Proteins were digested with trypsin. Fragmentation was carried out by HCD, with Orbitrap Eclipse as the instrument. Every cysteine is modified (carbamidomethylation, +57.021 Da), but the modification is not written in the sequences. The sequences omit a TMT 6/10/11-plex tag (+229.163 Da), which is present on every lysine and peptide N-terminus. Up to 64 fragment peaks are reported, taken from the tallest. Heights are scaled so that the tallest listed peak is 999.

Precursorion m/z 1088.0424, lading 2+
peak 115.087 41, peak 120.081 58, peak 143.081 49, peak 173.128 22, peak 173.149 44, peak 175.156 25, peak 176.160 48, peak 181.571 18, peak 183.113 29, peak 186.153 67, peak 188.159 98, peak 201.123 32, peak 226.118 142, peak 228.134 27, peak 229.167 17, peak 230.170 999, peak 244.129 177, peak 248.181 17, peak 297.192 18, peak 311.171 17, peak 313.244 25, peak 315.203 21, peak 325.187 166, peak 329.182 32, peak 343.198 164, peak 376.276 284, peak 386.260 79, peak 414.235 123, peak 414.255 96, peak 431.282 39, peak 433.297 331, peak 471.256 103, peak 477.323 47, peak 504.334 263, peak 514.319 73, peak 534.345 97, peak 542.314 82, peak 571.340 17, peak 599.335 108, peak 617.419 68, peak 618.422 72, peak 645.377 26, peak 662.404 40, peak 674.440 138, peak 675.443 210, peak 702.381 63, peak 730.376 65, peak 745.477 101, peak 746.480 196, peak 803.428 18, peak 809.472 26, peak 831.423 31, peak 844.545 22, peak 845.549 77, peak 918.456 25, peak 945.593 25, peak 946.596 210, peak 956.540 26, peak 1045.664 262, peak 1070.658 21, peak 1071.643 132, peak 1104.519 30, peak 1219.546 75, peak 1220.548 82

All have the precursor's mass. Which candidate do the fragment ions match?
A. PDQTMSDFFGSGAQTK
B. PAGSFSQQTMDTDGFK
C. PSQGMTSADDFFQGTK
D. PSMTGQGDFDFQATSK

C (PSQGMTSADDFFQGTK). b and y ion matches: 2 for A, 2 for B, 14 for C and 3 for D.

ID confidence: almost certain, 99%
Ion assignments:
y1 +K: 376.28
y2 +T: 477.32
y3 +G: 534.35
y4 +Q: 662.40
y5 +F: 809.47
y6 +F: 956.54
b2 +PS: 414.26
b3 +Q: 542.31
b4 +G: 599.34
b5 +M: 730.38
b6 +T: 831.42
b7 +S: 918.46
b9 +AD: 1104.52
b10 +D: 1219.55
y4-NH3: 645.38
a2: 386.26
a3: 514.32
a4: 571.34
a5: 702.38
a6: 803.43
imm F: 120.08
whole tag: 230.17
b10 M+1: 1220.55